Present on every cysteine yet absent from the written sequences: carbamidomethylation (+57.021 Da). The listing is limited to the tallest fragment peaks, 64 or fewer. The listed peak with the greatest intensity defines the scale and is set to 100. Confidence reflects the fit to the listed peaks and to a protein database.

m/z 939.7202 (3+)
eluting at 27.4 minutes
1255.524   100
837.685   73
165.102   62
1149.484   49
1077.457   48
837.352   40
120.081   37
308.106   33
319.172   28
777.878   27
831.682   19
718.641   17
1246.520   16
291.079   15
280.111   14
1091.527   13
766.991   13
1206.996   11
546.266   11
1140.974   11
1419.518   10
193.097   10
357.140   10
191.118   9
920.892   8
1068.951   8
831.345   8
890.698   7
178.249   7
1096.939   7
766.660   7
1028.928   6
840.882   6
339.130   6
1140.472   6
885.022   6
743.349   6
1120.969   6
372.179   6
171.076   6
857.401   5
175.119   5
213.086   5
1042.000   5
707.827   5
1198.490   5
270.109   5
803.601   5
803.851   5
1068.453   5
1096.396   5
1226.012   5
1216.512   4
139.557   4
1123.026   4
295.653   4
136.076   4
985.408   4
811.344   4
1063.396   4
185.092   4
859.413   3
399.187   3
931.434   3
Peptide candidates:
1. FCPDGSPSECHEHADCVLERDGSR - 99%
PTMs: only the fixed ones; Matched intensity: 66%; Bond coverage: 15 of 23; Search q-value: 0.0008; Residues the ladder does not order: H11-E12, H13-D15, C16-E19, R20-D21, G22-S23
What each peak is: 120.081 imm F, 175.119 y1, 185.092 internal-SP, 213.086 internal-PD, 270.109 internal-PDG, 280.111 a2, 295.653 y5++, 308.106 b2, 319.172 y3, 357.140 internal-PDGS, 546.266 y9++, 707.827 y12++, 837.352 y22+++, 837.685 y22+++ iso1, 840.882 y14++, 890.698 y23+++, 920.892 y15++, 985.408 y16++, 1028.928 y17++, 1068.453 y18-H2O++, 1068.951 y18-NH3++, 1077.457 y18++, 1091.527 y9, 1120.969 y19++, 1140.472 y20-H2O++, 1140.974 y20-NH3++, 1149.484 y20++, 1198.490 y21-NH3++, 1206.996 y21++, 1246.520 y22-H2O++, 1255.524 y22++

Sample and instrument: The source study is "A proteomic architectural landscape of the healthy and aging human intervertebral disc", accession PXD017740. The analysed material came from Homo sapiens. Conditions of this sample: material: intervertebral disc; extract: 4M guanidine hydrochloride extract, tryptic peptides; fraction: high pH reversed-phase fraction 2. Peptides were produced with trypsin as the protease. Precursors were fragmented using HCD; instrument: Orbitrap Fusion Lumos.